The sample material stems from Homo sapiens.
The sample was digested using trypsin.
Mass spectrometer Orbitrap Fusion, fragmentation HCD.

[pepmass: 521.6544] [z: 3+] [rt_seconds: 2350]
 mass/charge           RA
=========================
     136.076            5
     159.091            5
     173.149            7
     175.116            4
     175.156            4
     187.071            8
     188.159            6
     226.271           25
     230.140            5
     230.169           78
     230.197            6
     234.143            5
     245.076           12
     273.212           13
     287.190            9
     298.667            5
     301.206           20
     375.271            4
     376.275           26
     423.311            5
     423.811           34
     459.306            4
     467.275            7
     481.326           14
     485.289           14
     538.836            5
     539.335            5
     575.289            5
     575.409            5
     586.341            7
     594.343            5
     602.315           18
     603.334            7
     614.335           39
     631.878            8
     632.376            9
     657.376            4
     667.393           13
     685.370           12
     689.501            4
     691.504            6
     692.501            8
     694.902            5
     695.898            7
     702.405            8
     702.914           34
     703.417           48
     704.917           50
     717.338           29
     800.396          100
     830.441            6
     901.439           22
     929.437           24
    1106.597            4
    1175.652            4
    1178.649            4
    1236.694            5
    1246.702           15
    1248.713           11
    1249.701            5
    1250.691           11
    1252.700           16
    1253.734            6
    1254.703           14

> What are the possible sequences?
[TMT6plex]-AWDDLK[TMT6plex]K[TMT6plex] (firm, 99%)

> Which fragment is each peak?
  159.091 W immonium
  230.169 tag ion
  273.212 a(1)
  301.206 b(1)
  376.275 y(1)
  423.811 y(3)(2+)
  481.326 y(4)(2+)
  538.836 y(5)(2+)
  539.335 y(5)(2+) iso1
  594.343 b(6)(2+)
  602.315 b(3)
  631.878 y(6)(2+)
  632.376 y(6)(2+) iso1
  717.338 b(4)

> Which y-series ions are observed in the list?
y1, y3, y4, y5 and y6.

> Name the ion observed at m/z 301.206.
m/z 301.206 is assigned as b(1), that is, the first residue (A), charge 1+.

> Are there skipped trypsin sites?
1, on the C-terminal side of K6.